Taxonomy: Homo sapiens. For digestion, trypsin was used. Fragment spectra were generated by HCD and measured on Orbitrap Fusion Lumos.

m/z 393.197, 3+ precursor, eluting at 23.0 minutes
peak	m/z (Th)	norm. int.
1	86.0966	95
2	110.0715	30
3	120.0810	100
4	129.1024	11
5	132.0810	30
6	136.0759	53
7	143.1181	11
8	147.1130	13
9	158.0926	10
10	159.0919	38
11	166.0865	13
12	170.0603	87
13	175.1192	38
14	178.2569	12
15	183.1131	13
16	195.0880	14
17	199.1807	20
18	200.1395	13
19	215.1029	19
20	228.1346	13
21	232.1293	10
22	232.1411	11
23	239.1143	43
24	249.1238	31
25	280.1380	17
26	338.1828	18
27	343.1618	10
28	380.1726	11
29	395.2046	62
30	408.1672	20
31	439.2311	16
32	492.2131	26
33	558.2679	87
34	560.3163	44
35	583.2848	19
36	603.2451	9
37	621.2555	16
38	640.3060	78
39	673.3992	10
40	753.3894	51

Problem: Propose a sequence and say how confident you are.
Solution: WTHLGGSTYR
Match confidence: near certain, 99%

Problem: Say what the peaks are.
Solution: 175.1192: y1, 338.1828: y2, 439.2311: y3, 583.2848: y5, 640.3060: y6, 753.3894: y7, 158.0926: y1-NH3, 228.1346: int(LGG), 86.0966: Imm-L/I, 110.0715: Imm-H, 136.0759: Imm-Y, 159.0919: Imm-W

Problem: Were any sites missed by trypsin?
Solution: Missed cleavages: none.